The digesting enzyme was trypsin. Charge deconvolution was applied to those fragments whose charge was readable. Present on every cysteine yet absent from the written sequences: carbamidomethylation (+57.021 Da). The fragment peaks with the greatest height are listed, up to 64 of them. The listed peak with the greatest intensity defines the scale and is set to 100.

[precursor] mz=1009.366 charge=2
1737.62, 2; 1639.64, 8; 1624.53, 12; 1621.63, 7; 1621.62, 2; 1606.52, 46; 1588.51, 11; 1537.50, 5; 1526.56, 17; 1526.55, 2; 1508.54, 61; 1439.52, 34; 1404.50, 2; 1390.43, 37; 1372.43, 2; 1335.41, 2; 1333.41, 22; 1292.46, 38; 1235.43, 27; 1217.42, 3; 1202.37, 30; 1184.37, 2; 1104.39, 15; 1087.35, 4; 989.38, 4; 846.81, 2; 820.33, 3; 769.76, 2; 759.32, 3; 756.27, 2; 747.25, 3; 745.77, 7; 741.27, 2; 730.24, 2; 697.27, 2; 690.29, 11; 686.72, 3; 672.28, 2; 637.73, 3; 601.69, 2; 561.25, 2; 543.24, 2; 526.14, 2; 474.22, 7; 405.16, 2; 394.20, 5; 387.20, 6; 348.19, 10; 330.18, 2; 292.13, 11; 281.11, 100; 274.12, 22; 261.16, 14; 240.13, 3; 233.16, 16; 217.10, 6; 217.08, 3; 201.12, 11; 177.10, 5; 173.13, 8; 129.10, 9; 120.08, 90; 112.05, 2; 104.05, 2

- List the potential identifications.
  KESESES(ph)DDDMGFSLFD, confident, 99%

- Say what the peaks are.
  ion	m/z
immonium M	104.05
immonium F	120.08
int(SL-CO)	173.13
int(SL)	201.12
int(ES)	217.08
int(LF-CO)	233.16
b2-H2O	240.13
int(LF)	261.16
int(GFS-H2O)	274.12
y2	281.11
int(GFS)	292.13
int(FSL-H2O)	330.18
int(FSL)	348.19
y3	394.20
b4	474.22
b5-H2O	543.24
b5	561.25
b10^2+	601.69
b6-H2O	672.28
b12-H2O^2+	686.72
b6	690.29
b7-H3PO4	759.32
b15-H3PO4^2+	820.33
b9-H3PO4	989.38
b9	1087.35
b10-H3PO4	1104.39
b10-H2O	1184.37
b10	1202.37
b11-H3PO4	1235.43
b12-H3PO4	1292.46
b11	1333.41
b12-H2O	1372.43
b12	1390.43
b13-H3PO4	1439.52
b14-H3PO4	1526.56
b13	1537.50
b14-H2O	1606.52
b14	1624.53
b15-H3PO4	1639.64
b15	1737.62

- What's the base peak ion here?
  m/z 281.11 = y2; the last 2 residues (FD), charge 1+.

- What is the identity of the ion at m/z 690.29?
  You are looking at b6 at m/z 690.29, which corresponds to the first 6 residues (KESESE), charge 1+.

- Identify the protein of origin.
  Large ribosomal subunit protein P1 (A0A913Y023), residues 95 to 111.

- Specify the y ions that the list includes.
  y2 and y3.